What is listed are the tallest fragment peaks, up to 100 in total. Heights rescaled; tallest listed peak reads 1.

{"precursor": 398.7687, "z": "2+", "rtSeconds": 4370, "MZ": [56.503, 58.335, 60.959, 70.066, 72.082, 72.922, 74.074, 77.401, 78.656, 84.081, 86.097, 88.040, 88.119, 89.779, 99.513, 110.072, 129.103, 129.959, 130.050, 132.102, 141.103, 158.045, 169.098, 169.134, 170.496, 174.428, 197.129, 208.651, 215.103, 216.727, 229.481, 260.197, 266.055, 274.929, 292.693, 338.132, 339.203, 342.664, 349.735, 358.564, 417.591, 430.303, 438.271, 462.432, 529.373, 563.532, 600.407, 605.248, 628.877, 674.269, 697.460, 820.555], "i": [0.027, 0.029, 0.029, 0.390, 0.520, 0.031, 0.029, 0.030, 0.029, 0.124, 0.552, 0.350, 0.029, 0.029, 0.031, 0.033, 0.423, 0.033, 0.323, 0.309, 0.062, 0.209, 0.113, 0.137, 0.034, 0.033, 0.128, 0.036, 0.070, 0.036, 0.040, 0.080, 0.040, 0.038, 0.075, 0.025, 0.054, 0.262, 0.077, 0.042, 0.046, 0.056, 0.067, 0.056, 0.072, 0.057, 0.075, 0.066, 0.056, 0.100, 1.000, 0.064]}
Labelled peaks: 697.46 (y7); 86.10 (imm(L/I)); 72.08 (imm(V)); 70.07 (imm(P)); 132.10 (y1); 169.13 (a2); 197.13 (b2); 84.08 (imm(K-17)); 169.10 (int. PA); 260.20 (y2); 600.41 (y6); 529.37 (y5); 438.27 (int. PAVGL); 141.10 (int. PA-28); 430.30 (y4)
Peptide: VPAVGLKL (prob. 98%)
Formula: C38H69N9O9
Explained intensity: 55%
Bonds covered: 6 of 7
Species: Homo sapiens
Residues the ladder does not order: G5-L6

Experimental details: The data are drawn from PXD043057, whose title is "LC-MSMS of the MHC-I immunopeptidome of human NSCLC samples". The origin of the sample is Homo sapiens. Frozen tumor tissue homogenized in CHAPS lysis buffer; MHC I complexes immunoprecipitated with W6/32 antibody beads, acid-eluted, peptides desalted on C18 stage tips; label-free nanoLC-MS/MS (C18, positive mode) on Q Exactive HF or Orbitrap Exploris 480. Experimental condition: material: lung tumor tissue; clinical group: non-small cell lung carcinoma; extract: MHC class I immunoprecipitation (W6/32), eluted peptides. No protease was added before measurement.